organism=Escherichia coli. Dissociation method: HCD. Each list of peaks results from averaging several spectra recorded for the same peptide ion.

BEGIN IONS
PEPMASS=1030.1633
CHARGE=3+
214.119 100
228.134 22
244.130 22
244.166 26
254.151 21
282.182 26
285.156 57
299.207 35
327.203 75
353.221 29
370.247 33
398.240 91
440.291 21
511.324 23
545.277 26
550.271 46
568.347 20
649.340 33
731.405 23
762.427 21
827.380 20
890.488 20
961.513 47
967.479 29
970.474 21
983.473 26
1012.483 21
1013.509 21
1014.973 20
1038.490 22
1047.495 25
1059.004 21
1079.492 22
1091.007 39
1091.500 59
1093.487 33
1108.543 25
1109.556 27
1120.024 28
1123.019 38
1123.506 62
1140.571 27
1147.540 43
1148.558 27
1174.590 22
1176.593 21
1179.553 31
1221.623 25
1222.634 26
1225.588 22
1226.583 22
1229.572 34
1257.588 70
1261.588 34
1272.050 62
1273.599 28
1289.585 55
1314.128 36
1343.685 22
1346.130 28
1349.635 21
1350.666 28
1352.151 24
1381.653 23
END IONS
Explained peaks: 214.12 is b3+; 244.13 is int(VGS); 299.21 is a4+; 327.20 is b4+; 370.25 is a5+; 398.24 is b5+; 511.32 is b6+; 568.35 is b7+; 731.41 is b8+; 1014.97 is y17++; 1047.50 is y18-CH4SO++; 1079.49 is y18++; 1091.01 is y19-CH4SO++; 1091.50 is y19-CH4SO++ isotope; 1123.02 is y19++; 1123.51 is y19++ isotope; 1147.54 is y20-CH4SO++; 1179.55 is y20++; 1257.59 is y22-CH4SO++; 1289.59 is y22++; 1314.13 is y23-CH4SO++; 1346.13 is y23++; 1349.64 is y24-CH4SO++; 1381.65 is y24++
Candidate: AAALALGYLSEAEFDSWVRPEQM[Oxidation]VGSM[Oxidation]K
ID confidence: probable
Monoisotopic mass: 3087.4682 Da
Share of listed intensity explained: 47%
From protein: Fumarate hydratase class II (fumC, P05042)
Protein positions: 437-464
Organism: Escherichia coli
Order not shown by the fragments: A12-K28